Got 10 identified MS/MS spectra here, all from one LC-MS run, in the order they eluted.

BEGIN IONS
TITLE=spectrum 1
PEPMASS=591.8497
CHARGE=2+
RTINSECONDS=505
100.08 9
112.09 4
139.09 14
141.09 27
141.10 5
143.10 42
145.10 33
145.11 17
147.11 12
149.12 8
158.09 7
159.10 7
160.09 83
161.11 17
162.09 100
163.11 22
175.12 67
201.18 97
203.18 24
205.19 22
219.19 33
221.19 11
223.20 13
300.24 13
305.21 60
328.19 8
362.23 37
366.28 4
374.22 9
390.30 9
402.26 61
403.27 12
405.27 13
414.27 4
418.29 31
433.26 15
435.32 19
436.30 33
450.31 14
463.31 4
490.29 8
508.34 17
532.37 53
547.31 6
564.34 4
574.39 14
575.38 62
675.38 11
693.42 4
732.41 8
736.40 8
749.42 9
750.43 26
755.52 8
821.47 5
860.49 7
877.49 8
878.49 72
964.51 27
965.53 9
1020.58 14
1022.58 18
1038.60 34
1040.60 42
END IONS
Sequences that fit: {"[+304.2054]-GAGGQGK[+304.2054]": "good"}
Calculated mass: 1181.6978 Da | Error: -10.9 ppm | Explained intensity: 14%
Fragment ions:
* 305.21 = tag ion
* 362.23 = b1+
* 405.27 = a2+
* 433.26 = b2+
* 490.29 = b3+
* 508.34 = y2+
* 547.31 = b4+
* 675.38 = b5+
* 693.42 = y4+
* 750.43 = y5+
* 821.47 = y6+

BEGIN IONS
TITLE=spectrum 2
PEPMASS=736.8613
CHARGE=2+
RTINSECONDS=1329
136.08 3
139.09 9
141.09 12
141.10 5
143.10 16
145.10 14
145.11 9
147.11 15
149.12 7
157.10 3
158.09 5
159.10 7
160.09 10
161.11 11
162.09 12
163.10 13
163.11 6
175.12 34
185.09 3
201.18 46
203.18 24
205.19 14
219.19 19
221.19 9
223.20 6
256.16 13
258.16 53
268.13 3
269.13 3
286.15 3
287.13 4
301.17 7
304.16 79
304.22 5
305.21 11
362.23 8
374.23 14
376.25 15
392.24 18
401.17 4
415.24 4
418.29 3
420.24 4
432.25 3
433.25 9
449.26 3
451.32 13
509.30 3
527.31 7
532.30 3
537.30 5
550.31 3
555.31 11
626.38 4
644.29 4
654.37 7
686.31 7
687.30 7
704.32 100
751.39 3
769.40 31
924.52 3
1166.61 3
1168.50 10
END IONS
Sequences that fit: {"[+304.2054]-SYVDPSTDER": "firm"}
Calculated mass: 1471.7098 Da | Error: -1.2 ppm | Explained intensity: 42%
Fragment ions:
* 136.08 = Imm-Y
* 157.10 = internal PS-CO
* 158.09 = y1-NH3+
* 175.12 = y1+
* 185.09 = internal PS
* 286.15 = y2-H2O+
* 287.13 = y2-NH3+
* 304.16 = y2+
* 392.24 = b1+
* 401.17 = y7-H2O++
* 527.31 = a2+
* 537.30 = b2-H2O+
* 555.31 = b2+
* 626.38 = a3+
* 654.37 = b3+
* 686.31 = y6-H2O+
* 687.30 = y6-NH3+
* 704.32 = y6+
* 751.39 = b4-H2O+
* 769.40 = b4+

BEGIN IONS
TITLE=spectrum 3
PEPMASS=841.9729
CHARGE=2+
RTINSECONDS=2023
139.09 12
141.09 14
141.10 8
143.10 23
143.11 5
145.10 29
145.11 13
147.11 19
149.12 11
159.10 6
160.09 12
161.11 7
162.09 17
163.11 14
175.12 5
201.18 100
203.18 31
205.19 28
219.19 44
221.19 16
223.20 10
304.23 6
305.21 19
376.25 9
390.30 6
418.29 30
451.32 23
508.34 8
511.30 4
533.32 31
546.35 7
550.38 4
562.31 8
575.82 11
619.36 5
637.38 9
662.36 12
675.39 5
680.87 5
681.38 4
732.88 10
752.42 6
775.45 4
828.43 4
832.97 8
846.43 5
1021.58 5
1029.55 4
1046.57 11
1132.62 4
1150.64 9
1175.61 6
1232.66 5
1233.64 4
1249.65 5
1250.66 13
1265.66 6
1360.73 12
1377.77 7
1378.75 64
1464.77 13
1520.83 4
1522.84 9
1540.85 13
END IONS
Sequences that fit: {"[+304.2054]-LDELRDEGK[+304.2054]": "firm"}
Calculated mass: 1681.9460 Da | Error: -8.8 ppm | Explained intensity: 26%
Fragment ions:
* 305.21 = tag ion
* 390.30 = a1+
* 418.29 = b1+
* 451.32 = y1+
* 508.34 = y2+
* 511.30 = y6++
* 533.32 = b2+
* 575.82 = y7++
* 619.36 = y3-H2O+
* 637.38 = y3+
* 662.36 = b3+
* 752.42 = y4+
* 775.45 = b4+
* 832.97 = prec-H2O++
* 1021.58 = y6+
* 1029.55 = b6-NH3+
* 1046.57 = b6+
* 1132.62 = y7-H2O+
* 1150.64 = y7+
* 1175.61 = b7+
* 1232.66 = b8+
* 1265.66 = y8+

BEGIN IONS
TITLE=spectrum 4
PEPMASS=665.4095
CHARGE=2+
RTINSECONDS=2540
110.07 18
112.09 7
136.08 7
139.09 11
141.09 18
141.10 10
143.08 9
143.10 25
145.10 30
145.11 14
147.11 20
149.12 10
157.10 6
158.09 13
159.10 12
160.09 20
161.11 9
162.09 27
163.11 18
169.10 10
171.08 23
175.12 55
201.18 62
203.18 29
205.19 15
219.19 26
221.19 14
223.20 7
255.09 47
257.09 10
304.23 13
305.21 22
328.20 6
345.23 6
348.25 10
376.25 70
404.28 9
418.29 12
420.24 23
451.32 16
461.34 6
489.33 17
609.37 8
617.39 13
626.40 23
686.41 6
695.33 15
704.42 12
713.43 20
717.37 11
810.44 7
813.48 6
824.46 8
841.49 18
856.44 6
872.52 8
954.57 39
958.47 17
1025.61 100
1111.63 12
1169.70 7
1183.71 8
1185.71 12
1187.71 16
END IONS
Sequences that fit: {"[+304.2054]-ALQSPALGLR": "firm"}
Calculated mass: 1328.8083 Da | Error: -2.9 ppm | Explained intensity: 30%
Fragment ions:
* 112.09 = Imm-R-NH3
* 158.09 = y1-NH3+
* 175.12 = y1+
* 328.20 = y3-NH3+
* 345.23 = y3+
* 348.25 = a1+
* 376.25 = b1+
* 461.34 = a2+
* 489.33 = b2+
* 609.37 = y6-NH3+
* 617.39 = b3+
* 626.40 = y6+
* 686.41 = b4-H2O+
* 704.42 = b4+
* 713.43 = y7+
* 824.46 = y8-NH3+
* 841.49 = y8+
* 872.52 = b6+
* 954.57 = y9+

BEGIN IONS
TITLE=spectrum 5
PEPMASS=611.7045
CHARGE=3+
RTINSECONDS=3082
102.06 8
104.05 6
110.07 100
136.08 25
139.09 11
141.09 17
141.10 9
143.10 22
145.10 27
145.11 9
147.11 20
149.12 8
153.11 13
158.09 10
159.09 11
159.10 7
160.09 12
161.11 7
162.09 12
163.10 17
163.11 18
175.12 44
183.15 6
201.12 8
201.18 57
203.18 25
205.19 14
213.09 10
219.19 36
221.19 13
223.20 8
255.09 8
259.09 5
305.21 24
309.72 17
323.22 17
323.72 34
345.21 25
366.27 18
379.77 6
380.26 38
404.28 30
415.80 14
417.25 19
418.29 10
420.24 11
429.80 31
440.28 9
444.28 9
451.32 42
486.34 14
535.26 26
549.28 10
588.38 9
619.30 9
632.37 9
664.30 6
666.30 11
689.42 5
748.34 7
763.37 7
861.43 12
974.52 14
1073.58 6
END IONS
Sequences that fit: {"[+304.2054]-RLDVVAGSVTVLSGR": "good"}
Calculated mass: 1832.0786 Da | Error: +7.1 ppm | Explained intensity: 13%
Fragment ions:
* 158.09 = y1-NH3+
* 160.09 = y3++
* 175.12 = y1+
* 305.21 = tag ion
* 345.21 = b3++
* 444.28 = b5++
* 632.37 = y6+
* 689.42 = b3+

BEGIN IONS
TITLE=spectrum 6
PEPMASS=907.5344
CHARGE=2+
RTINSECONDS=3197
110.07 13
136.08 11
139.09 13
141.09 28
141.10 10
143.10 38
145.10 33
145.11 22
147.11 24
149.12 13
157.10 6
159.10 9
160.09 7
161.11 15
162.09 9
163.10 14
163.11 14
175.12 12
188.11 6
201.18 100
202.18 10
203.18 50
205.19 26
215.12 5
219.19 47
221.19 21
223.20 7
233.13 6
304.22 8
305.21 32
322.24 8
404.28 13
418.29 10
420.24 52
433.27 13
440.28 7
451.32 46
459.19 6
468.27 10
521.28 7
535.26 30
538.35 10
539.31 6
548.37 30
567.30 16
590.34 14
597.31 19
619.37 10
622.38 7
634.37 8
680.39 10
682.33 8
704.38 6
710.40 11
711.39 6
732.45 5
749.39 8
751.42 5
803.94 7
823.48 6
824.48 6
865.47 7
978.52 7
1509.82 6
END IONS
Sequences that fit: {"[+304.2054]-DFLAGGVAAAVSK[+304.2054]": "good"}
Calculated mass: 1813.0559 Da | Error: -0.9 ppm | Explained intensity: 18%
Fragment ions:
* 305.21 = tag ion
* 420.24 = b1+
* 451.32 = y1+
* 538.35 = y2+
* 539.31 = a2+
* 567.30 = b2+
* 680.39 = b3+
* 751.42 = b4+
* 865.47 = b6+

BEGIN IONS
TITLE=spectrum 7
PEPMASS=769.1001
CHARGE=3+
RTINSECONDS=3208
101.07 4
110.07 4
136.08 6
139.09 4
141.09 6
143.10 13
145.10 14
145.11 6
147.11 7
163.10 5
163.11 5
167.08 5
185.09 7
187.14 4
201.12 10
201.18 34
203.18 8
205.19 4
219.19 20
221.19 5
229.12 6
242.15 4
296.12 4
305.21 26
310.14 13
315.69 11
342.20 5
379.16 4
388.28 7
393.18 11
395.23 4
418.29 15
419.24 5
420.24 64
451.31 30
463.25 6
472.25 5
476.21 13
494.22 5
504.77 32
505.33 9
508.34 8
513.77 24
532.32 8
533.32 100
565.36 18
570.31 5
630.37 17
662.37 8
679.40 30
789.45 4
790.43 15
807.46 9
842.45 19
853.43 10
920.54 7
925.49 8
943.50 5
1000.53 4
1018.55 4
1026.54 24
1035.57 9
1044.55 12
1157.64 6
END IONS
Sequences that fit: {"[+304.2054]-DLPPDTTLLDLQNNK[+304.2054]": "firm"}
Calculated mass: 2304.2786 Da | Error: -0.1 ppm | Explained intensity: 55%
Fragment ions:
* 101.07 = Imm-Q
* 201.12 = internal LD-CO
* 229.12 = internal LD
* 242.15 = internal LQ
* 310.14 = internal PPD
* 342.20 = internal LLD
* 420.24 = b1+
* 451.31 = y1+
* 505.33 = a2+
* 533.32 = b2+
* 565.36 = y2+
* 630.37 = b3+
* 662.37 = y3-NH3+
* 679.40 = y3+
* 789.45 = y4-H2O+
* 790.43 = y4-NH3+
* 807.46 = y4+
* 842.45 = b5+
* 920.54 = y5+
* 925.49 = b6-H2O+
* 943.50 = b6+
* 1018.55 = y6-NH3+
* 1026.54 = b7-H2O+
* 1035.57 = y6+
* 1044.55 = b7+
* 1157.64 = b8+

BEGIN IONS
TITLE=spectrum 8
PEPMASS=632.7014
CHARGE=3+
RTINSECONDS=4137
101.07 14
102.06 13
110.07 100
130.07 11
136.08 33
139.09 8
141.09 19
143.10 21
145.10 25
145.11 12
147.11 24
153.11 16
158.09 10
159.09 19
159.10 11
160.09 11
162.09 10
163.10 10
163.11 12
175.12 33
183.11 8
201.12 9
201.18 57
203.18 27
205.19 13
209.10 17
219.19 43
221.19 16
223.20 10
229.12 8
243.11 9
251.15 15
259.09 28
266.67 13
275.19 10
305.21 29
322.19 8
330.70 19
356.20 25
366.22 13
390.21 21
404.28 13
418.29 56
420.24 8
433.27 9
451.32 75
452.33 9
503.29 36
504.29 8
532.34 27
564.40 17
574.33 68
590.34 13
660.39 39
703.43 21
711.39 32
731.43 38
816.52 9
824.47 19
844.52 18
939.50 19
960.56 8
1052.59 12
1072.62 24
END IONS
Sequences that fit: {"[+304.2054]-LNQALLDLHALGSAR": "firm"}
Calculated mass: 1895.0895 Da | Error: -3.8 ppm | Explained intensity: 48%
Fragment ions:
* 101.07 = Imm-Q
* 110.07 = Imm-H
* 158.09 = y1-NH3+
* 175.12 = y1+
* 201.12 = internal LD-CO
* 209.10 = internal HA
* 229.12 = internal LD
* 243.11 = internal NQ
* 251.15 = internal LH
* 322.19 = internal LHA
* 356.20 = y7++
* 390.21 = y4+
* 418.29 = b1+
* 503.29 = y5+
* 532.34 = b2+
* 574.33 = y6+
* 660.39 = b3+
* 711.39 = y7+
* 731.43 = b4+
* 816.52 = a5+
* 824.47 = y8+
* 844.52 = b5+
* 939.50 = y9+
* 1052.59 = y10+
* 1072.62 = b7+

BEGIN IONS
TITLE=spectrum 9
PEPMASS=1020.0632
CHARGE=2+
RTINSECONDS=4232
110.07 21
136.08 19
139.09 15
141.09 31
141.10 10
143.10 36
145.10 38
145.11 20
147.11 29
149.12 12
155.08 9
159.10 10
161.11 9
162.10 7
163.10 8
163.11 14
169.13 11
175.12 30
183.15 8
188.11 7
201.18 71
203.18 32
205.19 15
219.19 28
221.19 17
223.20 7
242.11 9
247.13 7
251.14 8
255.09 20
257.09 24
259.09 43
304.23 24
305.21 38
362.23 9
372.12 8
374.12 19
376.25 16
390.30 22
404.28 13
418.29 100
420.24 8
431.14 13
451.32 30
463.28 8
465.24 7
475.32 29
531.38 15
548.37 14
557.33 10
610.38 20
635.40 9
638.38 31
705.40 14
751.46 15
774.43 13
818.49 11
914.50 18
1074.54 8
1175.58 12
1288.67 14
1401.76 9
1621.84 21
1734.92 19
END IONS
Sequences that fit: {"[+304.2054]-LGYILTC[+57.0215]PSNLGTGLR": "firm"}
Calculated mass: 2038.1188 Da | Error: -3.4 ppm | Explained intensity: 30%
Fragment ions:
* 136.08 = Imm-Y
* 175.12 = y1+
* 390.30 = a1+
* 418.29 = b1+
* 475.32 = b2+
* 610.38 = a3+
* 638.38 = b3+
* 751.46 = b4+
* 914.50 = y9+
* 1074.54 = y10+
* 1175.58 = y11+
* 1288.67 = y12+
* 1401.76 = y13+
* 1621.84 = y15+
* 1734.92 = b14-NH3+

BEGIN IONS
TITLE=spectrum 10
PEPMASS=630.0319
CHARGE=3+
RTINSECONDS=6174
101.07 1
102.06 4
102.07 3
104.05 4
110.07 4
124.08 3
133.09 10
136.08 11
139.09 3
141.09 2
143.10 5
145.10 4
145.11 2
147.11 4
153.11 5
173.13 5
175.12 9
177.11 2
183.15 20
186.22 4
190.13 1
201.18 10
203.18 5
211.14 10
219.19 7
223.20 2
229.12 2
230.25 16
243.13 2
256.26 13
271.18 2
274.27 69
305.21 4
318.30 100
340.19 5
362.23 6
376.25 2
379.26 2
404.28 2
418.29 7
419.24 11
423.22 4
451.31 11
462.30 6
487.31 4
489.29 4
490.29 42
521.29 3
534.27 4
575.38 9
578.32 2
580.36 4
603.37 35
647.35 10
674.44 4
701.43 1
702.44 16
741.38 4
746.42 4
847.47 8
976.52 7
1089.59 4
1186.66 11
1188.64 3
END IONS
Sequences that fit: {"[+304.2054]-GQLVPLETVLDMLR": "firm"}
Calculated mass: 1887.0806 Da | Error: -3.6 ppm | Explained intensity: 35%
Fragment ions:
* 101.07 = Imm-Q
* 102.06 = Imm-E
* 104.05 = Imm-M
* 175.12 = y1+
* 271.18 = y2-NH3+
* 340.19 = internal PLE
* 362.23 = b1+
* 419.24 = y3+
* 462.30 = a2+
* 490.29 = b2+
* 534.27 = y4+
* 575.38 = a3+
* 603.37 = b3+
* 647.35 = y5+
* 674.44 = a4+
* 702.44 = b4+
* 746.42 = y6+
* 847.47 = y7+
* 976.52 = y8+
* 1089.59 = y9+
* 1186.66 = y10+

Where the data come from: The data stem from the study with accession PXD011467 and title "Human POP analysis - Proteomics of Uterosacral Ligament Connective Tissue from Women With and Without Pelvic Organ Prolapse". The biological source of the sample is Homo sapiens. Experimental condition: material: uterosacral ligament connective tissue. The proteins underwent trypsin digestion. The instrument in this experiment was Q Exactive.